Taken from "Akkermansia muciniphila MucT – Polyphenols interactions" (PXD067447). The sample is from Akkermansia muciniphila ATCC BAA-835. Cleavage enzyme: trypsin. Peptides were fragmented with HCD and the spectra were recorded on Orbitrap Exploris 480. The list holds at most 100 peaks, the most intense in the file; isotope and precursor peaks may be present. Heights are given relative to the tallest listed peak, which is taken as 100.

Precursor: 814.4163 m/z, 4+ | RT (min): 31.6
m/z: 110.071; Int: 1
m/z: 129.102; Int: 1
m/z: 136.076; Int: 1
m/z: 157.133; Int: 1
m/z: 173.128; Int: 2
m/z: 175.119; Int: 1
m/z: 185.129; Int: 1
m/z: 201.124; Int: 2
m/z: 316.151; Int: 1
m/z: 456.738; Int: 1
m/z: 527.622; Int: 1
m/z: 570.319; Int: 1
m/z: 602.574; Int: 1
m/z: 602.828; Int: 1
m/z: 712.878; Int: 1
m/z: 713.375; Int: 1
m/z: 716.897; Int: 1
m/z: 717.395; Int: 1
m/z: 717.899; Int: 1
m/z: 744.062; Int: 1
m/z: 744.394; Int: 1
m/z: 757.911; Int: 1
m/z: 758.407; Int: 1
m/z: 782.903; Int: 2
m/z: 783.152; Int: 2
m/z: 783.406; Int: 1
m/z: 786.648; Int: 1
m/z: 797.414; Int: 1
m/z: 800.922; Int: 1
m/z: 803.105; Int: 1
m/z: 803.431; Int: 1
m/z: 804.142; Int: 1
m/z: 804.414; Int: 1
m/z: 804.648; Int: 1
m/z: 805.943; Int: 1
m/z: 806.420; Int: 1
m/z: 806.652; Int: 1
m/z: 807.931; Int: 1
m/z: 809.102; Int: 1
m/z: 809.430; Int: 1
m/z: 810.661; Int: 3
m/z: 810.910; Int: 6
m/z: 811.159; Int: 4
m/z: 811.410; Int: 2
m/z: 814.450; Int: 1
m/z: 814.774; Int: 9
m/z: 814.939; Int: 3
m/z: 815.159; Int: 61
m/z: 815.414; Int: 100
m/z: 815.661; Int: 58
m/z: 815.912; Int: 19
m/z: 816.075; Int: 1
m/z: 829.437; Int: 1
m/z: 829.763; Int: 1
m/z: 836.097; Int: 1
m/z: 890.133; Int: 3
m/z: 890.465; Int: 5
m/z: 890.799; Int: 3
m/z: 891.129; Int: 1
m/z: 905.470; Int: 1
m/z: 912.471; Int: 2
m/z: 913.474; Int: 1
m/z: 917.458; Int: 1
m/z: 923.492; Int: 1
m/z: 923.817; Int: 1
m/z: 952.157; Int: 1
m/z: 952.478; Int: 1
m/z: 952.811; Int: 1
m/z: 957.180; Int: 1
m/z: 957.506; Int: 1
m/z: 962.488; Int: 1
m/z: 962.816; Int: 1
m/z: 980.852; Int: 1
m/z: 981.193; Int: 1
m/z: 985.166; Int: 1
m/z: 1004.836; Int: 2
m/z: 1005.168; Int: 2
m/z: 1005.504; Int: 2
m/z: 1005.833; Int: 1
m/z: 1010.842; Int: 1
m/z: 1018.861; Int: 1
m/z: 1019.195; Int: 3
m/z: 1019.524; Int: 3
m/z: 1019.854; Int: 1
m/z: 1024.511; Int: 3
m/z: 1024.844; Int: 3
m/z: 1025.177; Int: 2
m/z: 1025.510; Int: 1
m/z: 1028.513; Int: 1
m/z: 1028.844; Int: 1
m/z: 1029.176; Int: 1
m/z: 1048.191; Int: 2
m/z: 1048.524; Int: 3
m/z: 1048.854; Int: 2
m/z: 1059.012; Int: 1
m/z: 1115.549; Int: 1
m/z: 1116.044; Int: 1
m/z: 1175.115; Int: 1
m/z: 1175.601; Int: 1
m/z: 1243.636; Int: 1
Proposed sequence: IAGEGDAGVHGGPTGDLHVFIDVKPHDIFQR (confidence 60%)
Neutral mass: 3253.636 Da
Matched peaks: 110.071 imm. H; 157.133 a2; 175.119 y1; 185.129 b2; 456.738 y7^2; 570.319 y9^2; 757.911 y12^2; 758.407 y12^2 13C; 797.414 y6-H2O; 912.471 y7; 913.474 y7 13C